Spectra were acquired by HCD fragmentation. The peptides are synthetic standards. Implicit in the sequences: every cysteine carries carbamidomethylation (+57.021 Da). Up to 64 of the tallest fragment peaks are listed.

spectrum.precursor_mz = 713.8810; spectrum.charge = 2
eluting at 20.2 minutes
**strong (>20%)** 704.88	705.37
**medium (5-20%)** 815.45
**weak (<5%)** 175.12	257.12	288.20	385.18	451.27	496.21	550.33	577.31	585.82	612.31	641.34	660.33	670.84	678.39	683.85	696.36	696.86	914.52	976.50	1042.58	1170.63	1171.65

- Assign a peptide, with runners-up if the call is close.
  QQQQVHQVYIR
How sure: 0.99

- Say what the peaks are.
  y1 at 175.12 | b2 at 257.12 | y2 at 288.20 | b3 at 385.18 | y3 at 451.27 | b4-NH3 at 496.21 | y4 at 550.33 | y9-NH3^2+ at 577.31 | y9^2+ at 585.82 | b5 at 612.31 | y10-NH3^2+ at 641.34 | y5 at 678.39 | prec-H2O^2+ at 704.88 | prec-NH3^2+ at 705.37 | y6 at 815.45 | y7 at 914.52 | b8 at 976.50 | y8 at 1042.58 | y9 at 1170.63

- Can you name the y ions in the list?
  y1, y2, y3, y4, y5, y6, y7, y8 and y9.

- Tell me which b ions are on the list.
  b2, b3, b5 and b8.

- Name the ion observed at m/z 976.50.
  The signal at m/z 976.50 corresponds to b8, namely the first 8 residues (QQQQVHQV), charge 1+.